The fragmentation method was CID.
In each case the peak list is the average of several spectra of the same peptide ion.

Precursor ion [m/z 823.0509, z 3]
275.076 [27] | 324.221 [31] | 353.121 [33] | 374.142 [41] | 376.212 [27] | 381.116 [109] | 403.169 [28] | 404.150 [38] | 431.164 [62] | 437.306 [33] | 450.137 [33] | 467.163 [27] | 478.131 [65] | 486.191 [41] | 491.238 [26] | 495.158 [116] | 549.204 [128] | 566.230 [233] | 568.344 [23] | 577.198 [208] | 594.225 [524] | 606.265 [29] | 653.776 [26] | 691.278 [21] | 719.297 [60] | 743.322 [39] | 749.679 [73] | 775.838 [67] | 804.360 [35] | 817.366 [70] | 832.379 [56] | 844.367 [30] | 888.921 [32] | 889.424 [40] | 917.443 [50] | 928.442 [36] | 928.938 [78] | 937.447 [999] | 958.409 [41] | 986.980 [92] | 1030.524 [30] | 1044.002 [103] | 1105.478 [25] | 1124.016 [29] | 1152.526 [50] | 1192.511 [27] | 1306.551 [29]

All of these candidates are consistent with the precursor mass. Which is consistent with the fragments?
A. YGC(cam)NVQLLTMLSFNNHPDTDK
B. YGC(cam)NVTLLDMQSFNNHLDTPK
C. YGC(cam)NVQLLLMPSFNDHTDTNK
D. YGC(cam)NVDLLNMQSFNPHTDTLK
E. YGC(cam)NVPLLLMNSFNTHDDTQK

YGC(cam)NVPLLLMNSFNTHDDTQK (E). b and y ions matched: 8 for A, 8 for B, 8 for C, 8 for D and 26 for E.

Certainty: almost certain
Peak identities: y16^2 = 937.45, b5 = 594.23, a5 = 566.23, b5-17 = 577.20, b4 = 495.16, b3 = 381.12, y18^2 = 1044.00, y17^2 = 986.98, y16-17^2 = 928.94, y19^3 = 749.68, prec-17^3 = 817.37, y13^2 = 775.84, b4-17 = 478.13, internal GC(cam)NV = 431.16, y12^2 = 719.30, y14^2 = 832.38, y20^2 = 1152.53, b8 = 917.44, y8 = 958.41, internal C(cam)NV = 374.14, y15^2 isotope = 889.42, y6 = 743.32, y16-18^2 = 928.44, b7 = 804.36, internal PLLL = 437.31, a3 = 353.12, y15^2 = 888.92, internal PLL = 324.22, b9 = 1030.52, y7 = 844.37, y19^2 = 1124.02, y5 = 606.27, y11 = 1306.55, internal C(cam)N = 275.08, y10 = 1192.51, y3 = 376.21, a4 = 467.16, y11^2 = 653.78, y4 = 491.24, y9 = 1105.48, internal PLLLM = 568.34, b6 = 691.28